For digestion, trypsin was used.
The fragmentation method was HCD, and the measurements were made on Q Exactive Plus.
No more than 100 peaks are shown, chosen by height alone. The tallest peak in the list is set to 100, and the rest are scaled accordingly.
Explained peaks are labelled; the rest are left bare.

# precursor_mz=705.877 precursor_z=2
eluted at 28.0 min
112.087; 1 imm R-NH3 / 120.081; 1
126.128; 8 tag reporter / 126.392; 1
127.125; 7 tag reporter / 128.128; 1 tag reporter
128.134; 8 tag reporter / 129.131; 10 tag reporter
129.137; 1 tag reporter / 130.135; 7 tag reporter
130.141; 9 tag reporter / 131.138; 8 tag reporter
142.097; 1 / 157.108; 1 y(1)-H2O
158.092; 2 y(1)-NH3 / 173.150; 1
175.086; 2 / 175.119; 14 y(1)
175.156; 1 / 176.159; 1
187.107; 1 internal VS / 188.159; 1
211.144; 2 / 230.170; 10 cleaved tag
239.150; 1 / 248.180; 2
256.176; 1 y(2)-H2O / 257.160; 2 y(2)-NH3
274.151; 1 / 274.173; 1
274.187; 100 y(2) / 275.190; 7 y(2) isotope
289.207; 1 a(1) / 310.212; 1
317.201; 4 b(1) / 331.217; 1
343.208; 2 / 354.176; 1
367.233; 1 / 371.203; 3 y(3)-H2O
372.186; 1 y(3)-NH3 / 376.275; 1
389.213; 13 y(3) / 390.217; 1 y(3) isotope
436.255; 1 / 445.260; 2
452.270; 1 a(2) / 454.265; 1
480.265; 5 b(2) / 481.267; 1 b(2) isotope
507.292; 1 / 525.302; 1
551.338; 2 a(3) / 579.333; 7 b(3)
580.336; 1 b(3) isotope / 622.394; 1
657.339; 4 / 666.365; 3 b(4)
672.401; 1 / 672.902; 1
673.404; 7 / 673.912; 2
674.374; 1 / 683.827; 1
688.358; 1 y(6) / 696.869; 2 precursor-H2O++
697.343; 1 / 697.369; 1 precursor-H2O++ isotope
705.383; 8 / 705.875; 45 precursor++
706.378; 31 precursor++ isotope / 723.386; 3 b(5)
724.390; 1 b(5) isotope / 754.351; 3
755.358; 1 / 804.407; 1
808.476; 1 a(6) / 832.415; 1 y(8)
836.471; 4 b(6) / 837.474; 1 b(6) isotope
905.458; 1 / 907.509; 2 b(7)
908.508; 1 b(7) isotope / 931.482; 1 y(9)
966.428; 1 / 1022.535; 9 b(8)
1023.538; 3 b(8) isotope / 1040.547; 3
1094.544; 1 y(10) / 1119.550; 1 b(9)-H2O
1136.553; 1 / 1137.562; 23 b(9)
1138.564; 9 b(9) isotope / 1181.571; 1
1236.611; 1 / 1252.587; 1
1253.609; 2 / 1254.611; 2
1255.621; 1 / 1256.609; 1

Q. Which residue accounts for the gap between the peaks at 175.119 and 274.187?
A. The two peaks differ by 99.068; this matches valine (V), residue mass 99.068.

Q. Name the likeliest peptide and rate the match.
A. (tmt)-SYVSGLADN(deam)VR
Probability correct: 99%
Competing matches: none

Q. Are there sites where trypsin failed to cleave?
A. No missed sites.